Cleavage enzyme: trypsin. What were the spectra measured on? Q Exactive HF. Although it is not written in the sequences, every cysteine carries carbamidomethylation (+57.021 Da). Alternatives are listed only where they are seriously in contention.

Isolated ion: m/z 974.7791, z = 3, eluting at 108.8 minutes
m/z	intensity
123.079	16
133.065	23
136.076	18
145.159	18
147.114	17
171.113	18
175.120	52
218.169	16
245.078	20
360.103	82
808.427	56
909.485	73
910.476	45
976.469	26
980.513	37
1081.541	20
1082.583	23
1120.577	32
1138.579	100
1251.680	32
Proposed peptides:
* DEDIGQYQCFATNELGTATSNSVFVR	probable, 90%
Monoisotopic mass: 2921.3138 Da; Precursor error: +0.6 ppm; Matched intensity: 72%; Precursor neutral mass: 2921.315 Da; Order not shown by the fragments: D1-E2, I4-E14, G16-T17, S20-V25
Peak assignments: y11 = 1138.579, b3 = 360.103, y8 = 909.485, y7 = 808.427, y1 = 175.120, y9 = 980.513, y11-H2O = 1120.577, y12 = 1251.680, b2 = 245.078, int IG = 171.113, Y immonium = 136.076